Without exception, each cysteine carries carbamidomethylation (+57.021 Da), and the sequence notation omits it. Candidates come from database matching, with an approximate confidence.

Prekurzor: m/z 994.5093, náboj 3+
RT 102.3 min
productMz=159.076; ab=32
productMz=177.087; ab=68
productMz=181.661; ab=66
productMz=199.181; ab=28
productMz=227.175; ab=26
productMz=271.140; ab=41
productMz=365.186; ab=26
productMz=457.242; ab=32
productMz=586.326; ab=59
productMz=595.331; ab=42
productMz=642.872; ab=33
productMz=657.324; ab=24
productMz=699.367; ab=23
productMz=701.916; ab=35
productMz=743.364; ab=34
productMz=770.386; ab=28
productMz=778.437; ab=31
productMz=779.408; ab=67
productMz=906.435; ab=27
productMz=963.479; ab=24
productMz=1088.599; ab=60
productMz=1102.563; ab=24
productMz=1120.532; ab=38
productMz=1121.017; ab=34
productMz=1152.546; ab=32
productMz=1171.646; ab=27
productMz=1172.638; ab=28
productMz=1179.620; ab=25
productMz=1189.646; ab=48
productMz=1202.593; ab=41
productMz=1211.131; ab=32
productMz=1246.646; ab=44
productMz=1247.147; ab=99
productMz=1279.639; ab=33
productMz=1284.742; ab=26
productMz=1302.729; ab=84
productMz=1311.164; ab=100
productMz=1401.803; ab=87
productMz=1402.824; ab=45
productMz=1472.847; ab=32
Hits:
#1 ILTEANHPLVTLVATM[Oxidation]DEAADKAAELASA | probable, 90%
PTMs: oxidation on M16
Precursor mass error: -0.1 ppm
Intensity explained: 66%
Protein match: Succinate--CoA ligase [ADP-forming] subunit beta (sucC, P9WGC5)
Position in protein: 359-387
Taxon: Mycobacterium tuberculosis
Neutral mass: 2980.506 Da
Order not shown by the fragments: T3-H7, P8-V10, T15-A23, L26-A27, S28-A29
Interpreted peaks:
b25^2: 1311.164
b24^2 M+1: 1247.147
b13: 1401.803
b12: 1302.729
y2: 177.087
b7: 779.408
b10: 1088.599
b11-H2O^2: 586.326
b11: 1189.646
b24^2: 1246.646
b11^2: 595.331
b23-NH3^2: 1202.593
b12-H2O^2: 642.872
b23^2: 1211.131
b14: 1472.847
y2-H2O: 159.076
b15-H2O^2: 778.437
b11-NH3: 1172.638
a2: 199.181
b11-H2O: 1171.646
b2: 227.175
b12-H2O: 1284.742
b21-H2O^2: 1102.563

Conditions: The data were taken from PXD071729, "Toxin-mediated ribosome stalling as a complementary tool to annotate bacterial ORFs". Organism: Mycobacterium tuberculosis H37Rv. Digestion protease: trypsin. The instrument was Orbitrap Eclipse.